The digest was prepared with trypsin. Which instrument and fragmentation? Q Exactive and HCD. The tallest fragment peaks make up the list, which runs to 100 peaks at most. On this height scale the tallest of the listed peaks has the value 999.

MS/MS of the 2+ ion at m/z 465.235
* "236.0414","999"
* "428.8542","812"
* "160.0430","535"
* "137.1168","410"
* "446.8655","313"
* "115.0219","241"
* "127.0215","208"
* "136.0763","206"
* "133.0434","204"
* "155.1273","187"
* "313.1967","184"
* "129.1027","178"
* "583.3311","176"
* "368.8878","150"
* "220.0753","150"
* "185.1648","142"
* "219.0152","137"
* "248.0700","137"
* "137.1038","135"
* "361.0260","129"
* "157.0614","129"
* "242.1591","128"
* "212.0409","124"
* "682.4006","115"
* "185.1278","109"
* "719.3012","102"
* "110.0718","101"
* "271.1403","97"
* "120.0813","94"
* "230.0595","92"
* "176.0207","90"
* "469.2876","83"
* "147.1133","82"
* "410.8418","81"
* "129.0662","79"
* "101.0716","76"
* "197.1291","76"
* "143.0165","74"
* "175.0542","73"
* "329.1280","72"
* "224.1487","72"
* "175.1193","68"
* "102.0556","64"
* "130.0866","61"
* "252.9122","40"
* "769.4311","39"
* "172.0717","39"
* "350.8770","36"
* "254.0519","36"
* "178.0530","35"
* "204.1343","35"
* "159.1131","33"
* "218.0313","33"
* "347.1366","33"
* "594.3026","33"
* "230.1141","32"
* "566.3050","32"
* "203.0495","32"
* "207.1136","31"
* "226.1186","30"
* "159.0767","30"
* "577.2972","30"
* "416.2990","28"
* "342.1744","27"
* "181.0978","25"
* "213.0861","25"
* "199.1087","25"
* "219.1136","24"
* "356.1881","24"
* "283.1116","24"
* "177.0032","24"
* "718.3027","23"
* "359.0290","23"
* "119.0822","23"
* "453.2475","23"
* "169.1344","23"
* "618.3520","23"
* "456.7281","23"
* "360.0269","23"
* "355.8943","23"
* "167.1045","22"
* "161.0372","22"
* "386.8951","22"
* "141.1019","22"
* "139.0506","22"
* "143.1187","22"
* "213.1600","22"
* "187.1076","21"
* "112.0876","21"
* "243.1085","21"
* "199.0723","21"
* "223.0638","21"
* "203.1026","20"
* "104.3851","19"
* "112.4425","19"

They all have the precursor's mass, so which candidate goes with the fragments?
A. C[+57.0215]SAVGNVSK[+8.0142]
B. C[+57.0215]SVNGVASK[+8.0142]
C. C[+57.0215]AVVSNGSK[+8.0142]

Select B (C[+57.0215]SVNGVASK[+8.0142]). Matched ions (b and y): 5 for A, 9 for B and 4 for C.

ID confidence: 99%
Fragment assignments: 133.04 -> a1 | 137.12 -> y1-H2O | 155.13 -> y1 | 220.08 -> a2 | 224.15 -> y2-H2O | 230.06 -> b2-H2O | 242.16 -> y2 | 248.07 -> b2 | 313.20 -> y3 | 329.13 -> b3-H2O | 347.14 -> b3 | 469.29 -> y5 | 566.31 -> y6-NH3 | 583.33 -> y6 | 682.40 -> y7 | 769.43 -> y8